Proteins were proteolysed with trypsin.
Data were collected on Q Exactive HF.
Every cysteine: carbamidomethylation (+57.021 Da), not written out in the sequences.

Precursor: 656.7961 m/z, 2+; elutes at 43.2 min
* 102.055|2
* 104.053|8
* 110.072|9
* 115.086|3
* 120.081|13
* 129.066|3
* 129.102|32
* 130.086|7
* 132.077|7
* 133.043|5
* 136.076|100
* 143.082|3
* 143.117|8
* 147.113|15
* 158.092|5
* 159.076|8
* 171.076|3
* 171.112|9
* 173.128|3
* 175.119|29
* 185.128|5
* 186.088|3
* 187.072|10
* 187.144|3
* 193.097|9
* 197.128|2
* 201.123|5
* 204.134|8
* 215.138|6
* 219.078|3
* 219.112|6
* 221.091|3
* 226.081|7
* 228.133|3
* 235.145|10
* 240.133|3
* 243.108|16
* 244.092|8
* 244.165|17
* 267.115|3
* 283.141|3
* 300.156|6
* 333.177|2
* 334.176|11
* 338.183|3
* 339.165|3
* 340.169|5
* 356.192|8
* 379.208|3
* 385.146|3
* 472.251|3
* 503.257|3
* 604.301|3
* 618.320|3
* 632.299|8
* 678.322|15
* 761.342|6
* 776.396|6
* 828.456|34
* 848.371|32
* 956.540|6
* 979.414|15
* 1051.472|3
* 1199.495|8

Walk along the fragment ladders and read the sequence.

The precursor m/z of 656.7961 at charge 2+ translates to a neutral mass of 1311.578 Da.

We read the y series from the C-terminus, starting from water plus a proton (19.018):
y1 175.119: +156.101 = R
y(n) 503.257: +328.138 = an unread stretch
y(n) 632.299: +129.042 = E
y(n) 761.342: +129.043 = E
y(n) 848.371: +87.029 = S
y(n) 979.414: +131.043 = M
y(n) 1199.495: +220.081 = maybe G + Y; order not shown
From the final y ion to the full peptide (MH+): 113.09 = L/I

From the N-terminus, the b series, with one proton (1.007) as its origin:
b2 171.112: +170.105 = maybe A + V, or G + L/I; order not shown
b3 334.176: +163.064 = Y

From b 171.112, y 1199.495 and the neutral mass: 57.01 = G

These steps get as far as LGYMSEE[gap 328.138]R, leaving the gaps open. Read L as L or I.

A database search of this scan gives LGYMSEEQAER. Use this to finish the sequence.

328.138 = QAE (calculated 328.138)
Whole peptide: calculated 1311.577 Da, measured 1311.578.

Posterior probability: 99%
Marked peaks:
immonium E	102.055
immonium M	104.053
immonium Y	136.076
a2	143.117
y1-17	158.092
b2	171.112
y1	175.119
int(GY-28)	193.097
int(MS)	219.078
int(GY)	221.091
b3	334.176
y4	503.257
y5	632.299
y6	761.342
y7	848.371
y8	979.414
y10	1199.495